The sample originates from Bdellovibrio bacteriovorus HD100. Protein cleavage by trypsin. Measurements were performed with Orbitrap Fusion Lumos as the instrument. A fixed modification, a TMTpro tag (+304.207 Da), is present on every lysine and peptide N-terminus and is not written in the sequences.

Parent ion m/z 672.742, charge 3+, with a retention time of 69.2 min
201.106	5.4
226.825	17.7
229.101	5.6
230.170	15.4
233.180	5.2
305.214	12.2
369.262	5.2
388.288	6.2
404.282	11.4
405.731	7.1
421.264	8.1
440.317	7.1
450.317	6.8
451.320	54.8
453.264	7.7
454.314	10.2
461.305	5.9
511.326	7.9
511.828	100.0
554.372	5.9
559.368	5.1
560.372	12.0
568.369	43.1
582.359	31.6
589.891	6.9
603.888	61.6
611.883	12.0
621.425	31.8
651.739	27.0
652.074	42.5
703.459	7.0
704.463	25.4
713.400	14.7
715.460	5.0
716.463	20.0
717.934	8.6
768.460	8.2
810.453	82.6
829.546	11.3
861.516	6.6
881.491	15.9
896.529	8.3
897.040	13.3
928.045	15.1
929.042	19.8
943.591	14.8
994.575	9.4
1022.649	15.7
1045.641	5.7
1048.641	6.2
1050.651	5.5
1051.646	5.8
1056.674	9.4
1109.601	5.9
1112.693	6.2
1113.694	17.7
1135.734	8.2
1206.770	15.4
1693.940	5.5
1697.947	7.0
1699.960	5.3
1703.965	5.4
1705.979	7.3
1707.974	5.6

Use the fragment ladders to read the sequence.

For precursor m/z 672.742 and charge 3+: neutral mass 2015.204 Da.

From a start of water plus a proton (19.018), the y ions read from the C-terminal end:
y1 451.320: +432.302 = K(+304.21)
y2 582.359: +131.039 = M
y3 713.400: +131.041 = M
y4 810.453: +97.053 = P
y5 881.491: +71.038 = A
y6 994.575: +113.084 = L/I
y7 1109.601: +115.026 = D
Difference between MH+ and the last y ion: 906.61 = a gap that this step does not resolve

The b ladder begins at 1.007 (a proton) and is read from the N-terminus:
b(n) 1022.649: +1021.642 = a gap that this step does not resolve
b(n) 1135.734: +113.085 = L/I
b(n) 1206.770: +71.036 = A

Partial sequence: [gap 906.61]DLAPMMK. Mass does not tell L from I, so L stands for either.

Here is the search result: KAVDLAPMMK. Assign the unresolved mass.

- (tmtpro)-K(tmtpro)AV: calculated 906.615, observed 906.61
The peptide's calculated mass is 2015.209 Da.

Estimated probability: 0.99
Identified fragments:
m/z 511.828: b4²⁺
m/z 810.453: y4
m/z 603.888: b6²⁺
m/z 451.320: y1
m/z 568.369: b5²⁺
m/z 582.359: y2
m/z 881.491: y5
m/z 1022.649: b4
m/z 1206.770: b6
m/z 713.400: y3
m/z 305.214: tag ion
m/z 454.314: b3²⁺
m/z 994.575: y6
m/z 717.934: b8²⁺
m/z 1135.734: b5
m/z 405.731: y4²⁺
m/z 1109.601: y7
m/z 229.101: int(PM)
m/z 201.106: int(PM-CO)
m/z 369.262: b1²⁺
m/z 559.368: b5-H2O²⁺
Probably co-isolated: VGVVGIGGLGHM(ox)GIK (3+, m/z 673.41): b2 461.305, b3 560.372, y3 621.425, b5 716.463, y4 768.460, b6 829.546, b8 943.591, b9 1056.674, b10 1113.694